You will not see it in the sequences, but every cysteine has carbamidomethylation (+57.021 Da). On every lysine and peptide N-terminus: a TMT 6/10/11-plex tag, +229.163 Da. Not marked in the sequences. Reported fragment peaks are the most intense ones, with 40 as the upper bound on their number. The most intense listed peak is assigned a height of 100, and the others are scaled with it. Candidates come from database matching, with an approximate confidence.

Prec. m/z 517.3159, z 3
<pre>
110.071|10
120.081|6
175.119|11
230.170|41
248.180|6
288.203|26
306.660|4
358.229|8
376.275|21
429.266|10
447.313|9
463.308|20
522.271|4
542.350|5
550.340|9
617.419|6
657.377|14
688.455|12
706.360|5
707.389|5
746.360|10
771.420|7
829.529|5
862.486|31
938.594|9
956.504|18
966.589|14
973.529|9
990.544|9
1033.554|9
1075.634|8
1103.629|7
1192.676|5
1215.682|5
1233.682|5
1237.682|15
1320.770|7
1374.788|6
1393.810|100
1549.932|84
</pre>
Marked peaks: 1549.932 is precursor, 230.170 is tag ion, 862.486 is b3, 376.275 is y1, 688.455 is y5, 447.313 is y2, 990.544 is b5, 1075.634 is a6, 1103.629 is b6, 617.419 is y4
Interpretation: CKDAGLAK [very high]
Mass error: -0.5 ppm; Intensity explained: 38%; Bonds covered: 5 of 7; Observed mass: 1548.926 Da

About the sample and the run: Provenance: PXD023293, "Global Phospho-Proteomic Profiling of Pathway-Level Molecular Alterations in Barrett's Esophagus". Species: Homo sapiens. The sample: material: esophageal biopsy; multiplexed: Barrett's esophagus, paired adjacent normal and non-Barrett's control biopsies. Proteolytic enzyme: trypsin. Acquisition instrument: Q Exactive HF-X. Peaks come from MaxQuant's processed lists, in which most multiply charged fragments are given as 1+.